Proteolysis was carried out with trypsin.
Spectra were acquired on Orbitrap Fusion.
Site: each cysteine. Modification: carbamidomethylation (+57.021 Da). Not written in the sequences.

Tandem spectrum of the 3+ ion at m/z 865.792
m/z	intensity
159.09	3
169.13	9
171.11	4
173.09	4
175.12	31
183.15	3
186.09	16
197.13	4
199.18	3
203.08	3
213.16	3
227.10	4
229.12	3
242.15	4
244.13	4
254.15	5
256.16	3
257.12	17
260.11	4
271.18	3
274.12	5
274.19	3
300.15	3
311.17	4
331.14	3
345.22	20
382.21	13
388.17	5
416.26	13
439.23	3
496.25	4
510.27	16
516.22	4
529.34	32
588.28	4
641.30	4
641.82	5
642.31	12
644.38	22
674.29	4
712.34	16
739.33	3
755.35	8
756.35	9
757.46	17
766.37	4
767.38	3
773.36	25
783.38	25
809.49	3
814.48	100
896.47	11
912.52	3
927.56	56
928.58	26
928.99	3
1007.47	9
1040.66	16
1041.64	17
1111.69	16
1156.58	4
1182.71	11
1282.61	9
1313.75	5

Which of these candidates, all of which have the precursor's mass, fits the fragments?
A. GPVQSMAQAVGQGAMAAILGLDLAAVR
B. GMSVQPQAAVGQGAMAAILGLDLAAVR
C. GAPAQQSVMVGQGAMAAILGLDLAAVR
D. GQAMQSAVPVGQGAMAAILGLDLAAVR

D; GQAMQSAVPVGQGAMAAILGLDLAAVR.

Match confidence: 99%
Peak assignments: 169.13 [internal-VP-CO] | 171.11 [internal-AV] | 175.12 [y1] | 186.09 [b2] | 197.13 [internal-VP] | 203.08 [internal-AM] | 229.12 [internal-LD] | 242.15 [internal-AAV] | 254.15 [internal-PVG] | 256.16 [internal-AAI] | 257.12 [b3] | 260.11 [internal-MQ] | 274.12 [internal-AMA] | 274.19 [y2] | 300.15 [internal-DLA] | 331.14 [internal-QAM] | 345.22 [y3] | 382.21 [internal-PVGQ] | 388.17 [b4] | 416.26 [y4] | 439.23 [internal-PVGQG] | 510.27 [internal-PVGQGA] | 516.22 [b5] | 529.34 [y5] | 644.38 [y6] | 674.29 [b7] | 755.35 [b8-H2O] | 756.35 [b8-NH3] | 757.46 [y7] | 773.36 [b8] | 814.48 [y8] | 927.56 [y9] | 1040.66 [y10] | 1111.69 [y11] | 1182.71 [y12] | 1282.61 [b14] | 1313.75 [y13]